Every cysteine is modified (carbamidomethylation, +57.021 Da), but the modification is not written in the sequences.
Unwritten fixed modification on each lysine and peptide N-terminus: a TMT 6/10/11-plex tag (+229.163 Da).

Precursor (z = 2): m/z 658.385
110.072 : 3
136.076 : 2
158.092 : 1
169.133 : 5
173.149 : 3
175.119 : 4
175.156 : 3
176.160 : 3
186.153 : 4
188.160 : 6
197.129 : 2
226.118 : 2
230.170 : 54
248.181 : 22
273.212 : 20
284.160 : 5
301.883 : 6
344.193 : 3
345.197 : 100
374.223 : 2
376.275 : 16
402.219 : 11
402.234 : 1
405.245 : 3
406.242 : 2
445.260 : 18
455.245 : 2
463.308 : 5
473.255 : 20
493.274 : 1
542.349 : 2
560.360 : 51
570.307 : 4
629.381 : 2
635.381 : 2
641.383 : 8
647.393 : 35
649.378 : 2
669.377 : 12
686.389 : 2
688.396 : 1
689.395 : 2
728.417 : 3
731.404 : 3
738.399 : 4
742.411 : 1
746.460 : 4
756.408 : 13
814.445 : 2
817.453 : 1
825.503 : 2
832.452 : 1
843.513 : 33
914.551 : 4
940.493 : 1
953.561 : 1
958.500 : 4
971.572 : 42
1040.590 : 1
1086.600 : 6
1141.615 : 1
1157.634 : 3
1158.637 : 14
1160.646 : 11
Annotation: 376.28 is y1 +K, 463.31 is y2 +S, 560.36 is y3 +P, 647.39 is y4 +S, 746.46 is y5 +V, 843.51 is y6 +P, 914.55 is y7 +A, 971.57 is y8 +G, 345.20 is b1 +N[Deamidated], 402.22 is b2 +G, 473.26 is b3 +A, 570.31 is b4 +P, 669.38 is b5 +V, 756.41 is b6 +S, 940.49 is b8 +PS, 542.35 is y3-H2O, 629.38 is y4-H2O, 825.50 is y6-H2O, 953.56 is y8-H2O, 455.25 is b3-H2O, 738.40 is b6-H2O, 374.22 is a2, 445.26 is a3, 641.38 is a5, 728.42 is a6, 649.38 is prec-H2O^2, 169.13 is internal PV-CO, 197.13 is internal PV, 226.12 is internal GAP, 284.16 is internal PVS, 230.17 is cleaved tag
Top hit: N[Deamidated]GAPVSPSK
Assignment confidence: very strong
Calculated mass: 1314.7549 Da; Cleavages seen: 8 of 8; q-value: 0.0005; Source protein: Myomesin-1 (Myom1, Q62234); Protein positions: 426-434; Organism: Mus musculus; Order taken from the database: none

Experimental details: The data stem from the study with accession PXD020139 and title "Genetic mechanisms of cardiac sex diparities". Taxon: Mus musculus. The sample: material: heart; mixed conditions: sexes and strains or genotypes in one TMT set; fraction: 3. The sample was digested using trypsin. Setup: Q Exactive HF, HCD.